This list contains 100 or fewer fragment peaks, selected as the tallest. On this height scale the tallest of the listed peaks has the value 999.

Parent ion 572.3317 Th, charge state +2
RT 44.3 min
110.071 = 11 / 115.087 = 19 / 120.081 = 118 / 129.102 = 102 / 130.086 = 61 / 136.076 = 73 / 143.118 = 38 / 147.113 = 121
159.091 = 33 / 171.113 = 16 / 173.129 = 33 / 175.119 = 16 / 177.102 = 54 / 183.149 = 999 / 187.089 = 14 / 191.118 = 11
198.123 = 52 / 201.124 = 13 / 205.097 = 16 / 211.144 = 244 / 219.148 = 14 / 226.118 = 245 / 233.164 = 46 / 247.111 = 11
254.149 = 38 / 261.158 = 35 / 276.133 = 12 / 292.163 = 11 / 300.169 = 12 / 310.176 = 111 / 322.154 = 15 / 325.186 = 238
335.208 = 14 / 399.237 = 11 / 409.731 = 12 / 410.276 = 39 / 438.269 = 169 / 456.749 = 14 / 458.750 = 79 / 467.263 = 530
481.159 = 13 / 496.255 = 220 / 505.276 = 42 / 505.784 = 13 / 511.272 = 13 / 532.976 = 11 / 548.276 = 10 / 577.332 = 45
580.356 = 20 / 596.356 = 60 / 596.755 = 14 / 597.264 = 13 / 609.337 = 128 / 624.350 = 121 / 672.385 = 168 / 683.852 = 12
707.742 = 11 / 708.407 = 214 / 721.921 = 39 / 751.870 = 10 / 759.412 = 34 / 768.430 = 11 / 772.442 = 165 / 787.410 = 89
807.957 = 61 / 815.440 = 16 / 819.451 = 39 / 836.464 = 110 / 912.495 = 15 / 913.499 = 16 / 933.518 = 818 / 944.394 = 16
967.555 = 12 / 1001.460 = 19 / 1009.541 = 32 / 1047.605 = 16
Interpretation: PIPQVIWYK [firm]
Share of listed intensity explained: 76%; Bonds covered: 7 of 8; Source protein: Cell surface glycoprotein MUC18 (MCAM, P43121); Measured neutral mass: 1142.649 Da; Order taken from the database: P1-I2
Peak identities:
129.102: y1-H2O
130.086: y1-NH3
136.076: imm(Y)
147.113: y1
159.091: imm(W)
183.149: a2
198.123: PQ-CO internal
211.144: b2
226.118: PQ internal
292.163: y2-H2O
300.169: IW internal
310.176: y2
325.186: PQV internal
399.237: VIW internal
438.269: IPQV internal
458.750: y7-NH3 2+
467.263: y7 2+
496.255: y3
609.337: y4
624.350: PQVIW internal
708.407: y5
787.410: PQVIWY internal
836.464: y6
933.518: y7

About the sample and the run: Sample origin: Homo sapiens. Ions fragmented via HCD.